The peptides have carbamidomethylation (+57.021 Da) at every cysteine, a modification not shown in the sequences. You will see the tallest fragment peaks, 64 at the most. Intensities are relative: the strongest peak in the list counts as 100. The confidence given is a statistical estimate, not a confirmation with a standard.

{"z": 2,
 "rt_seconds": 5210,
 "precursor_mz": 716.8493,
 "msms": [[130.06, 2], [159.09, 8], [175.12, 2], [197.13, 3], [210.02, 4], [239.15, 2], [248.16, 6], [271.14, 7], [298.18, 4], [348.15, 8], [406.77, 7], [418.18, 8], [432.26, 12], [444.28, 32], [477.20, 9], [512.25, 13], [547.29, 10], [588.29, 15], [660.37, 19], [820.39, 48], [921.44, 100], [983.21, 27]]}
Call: [Gln->pyro-Glu]-QTLWTCLDSGLR (confident, 99%)
PTMs: cyclisation to pyroglutamate on the N-terminus
Calculated monoisotopic mass: 1431.6816 Da
Mass error: +1.7 ppm
Share of listed intensity explained: 63%
Backbone bonds with an ion: 6 of 11
From protein: valine--tRNA ligase (CHLRE_12g537100v5, A0A2K3D577)
Position in protein: 1080-1091
Species: Chlamydomonas reinhardtii
Precursor neutral mass: 1431.684 Da
Residues the ladder does not order: Q1-W4, S9-L11
Fragment assignments:
y8 921.44
y7 820.39
y6 660.37
b4 512.25
y4 432.26
y5 547.29
imm(W) 159.09
a3 298.18
y1 175.12

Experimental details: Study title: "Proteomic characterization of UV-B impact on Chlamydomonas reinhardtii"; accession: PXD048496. Taxonomy: Chlamydomonas reinhardtii. The study examines how UV-B exposure changes the proteome of the green alga Chlamydomonas reinhardtii, with attention to photoprotection and light-harvesting complex proteins. Cells were exposed to UV-B or kept under a UV-B-blocking filter, both under dim white light, for 16 h, in three biological replicates each. Sample details: material: cells, membrane-enriched pellet; treatment: control (UV-B blocked); time: 16 h; medium: High Salt Medium. The peptides come from proteins digested with trypsin. Instrument for these spectra: Q Exactive HF.